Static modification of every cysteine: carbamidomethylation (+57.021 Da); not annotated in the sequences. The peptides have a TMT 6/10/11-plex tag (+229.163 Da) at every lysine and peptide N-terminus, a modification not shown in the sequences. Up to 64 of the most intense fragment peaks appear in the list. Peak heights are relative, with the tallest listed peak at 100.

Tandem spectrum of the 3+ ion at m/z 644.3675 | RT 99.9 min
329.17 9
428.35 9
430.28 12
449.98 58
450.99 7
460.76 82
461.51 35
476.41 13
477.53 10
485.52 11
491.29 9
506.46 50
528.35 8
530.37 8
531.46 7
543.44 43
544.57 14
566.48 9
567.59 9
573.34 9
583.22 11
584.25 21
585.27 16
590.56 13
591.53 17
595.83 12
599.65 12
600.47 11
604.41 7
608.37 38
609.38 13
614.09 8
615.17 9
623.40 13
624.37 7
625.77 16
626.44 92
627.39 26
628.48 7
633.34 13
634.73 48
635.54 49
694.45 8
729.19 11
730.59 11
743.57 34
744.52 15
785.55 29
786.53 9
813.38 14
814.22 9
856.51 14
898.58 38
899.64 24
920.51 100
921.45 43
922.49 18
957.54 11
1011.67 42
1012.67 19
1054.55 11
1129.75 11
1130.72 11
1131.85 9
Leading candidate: ELLAELLPEAFAVMR
Conf.: 99%
Theoretical neutral mass: 1930.0801 Da; Share of listed intensity explained: 39%; Protein's organism: Synechococcus elongatus; Observed mass: 1930.081 Da
Fragment ions: 449.98 b6++, 460.76 y8++, 476.41 y4+, 506.46 b7++, 623.40 y5+, 694.45 y6+, 730.59 y13++, 785.55 b5+, 786.53 b5+ isotope, 898.58 b6+, 899.64 b6+ isotope, 920.51 y8+, 921.45 y8+ isotope, 1011.67 b7+, 1012.67 b7+ isotope

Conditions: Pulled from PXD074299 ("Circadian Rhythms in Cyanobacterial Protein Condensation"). The biological material was derived from Synechococcus elongatus PCC 7942 = FACHB-805. Conditions of this sample: strain: PCC 7942; time: dawn; extract: soluble supernatant fraction. Digestion protease: trypsin. Fragment spectra were generated by CID and measured on Orbitrap Fusion Lumos. Expect fragment mass errors of up to 0.5 m/z.